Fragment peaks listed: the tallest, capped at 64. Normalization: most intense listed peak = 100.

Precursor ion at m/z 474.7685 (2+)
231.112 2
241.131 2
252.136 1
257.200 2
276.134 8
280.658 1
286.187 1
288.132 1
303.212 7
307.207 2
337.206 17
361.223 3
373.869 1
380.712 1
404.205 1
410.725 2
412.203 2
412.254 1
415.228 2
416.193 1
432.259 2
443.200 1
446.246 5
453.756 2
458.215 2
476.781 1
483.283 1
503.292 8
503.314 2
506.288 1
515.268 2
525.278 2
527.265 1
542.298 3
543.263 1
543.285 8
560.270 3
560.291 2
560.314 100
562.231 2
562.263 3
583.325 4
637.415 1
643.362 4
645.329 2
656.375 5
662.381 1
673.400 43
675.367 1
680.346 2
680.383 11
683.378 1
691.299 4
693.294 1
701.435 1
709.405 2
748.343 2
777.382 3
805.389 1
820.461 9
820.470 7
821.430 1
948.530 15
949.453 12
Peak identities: {"276.13": "b3", "280.66": "y5²⁺", "286.19": "y2-NH3", "303.21": "y2", "337.21": "y6²⁺", "415.23": "y3-NH3", "432.26": "y3", "446.25": "b5", "503.29": "y4", "542.30": "y5-H2O", "543.29": "y5-NH3", "560.31": "y5", "656.38": "y6-NH3", "673.40": "y6", "820.47": "y7", "948.53": "parent"}
What it could be:
* GAFLGAEKR (confident)
Mods: none
Formula: C42H69N13O12
Calculated mass: 947.5189 Da
Matched intensity: 67%
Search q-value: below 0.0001
From protein: Inositol-1-monophosphatase (suhB, Q9A3D5)
Species: Caulobacter vibrioides
Stretches of unproven order: G1-A2, K8-R9

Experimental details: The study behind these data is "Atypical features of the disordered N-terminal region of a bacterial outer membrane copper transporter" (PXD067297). This sample is of Caulobacter vibrioides NA1000 origin. Sample conditions: strain: NA1000; medium: PYE. Proteins were subjected to digestion with trypsin. The peptides were measured on timsTOF Pro.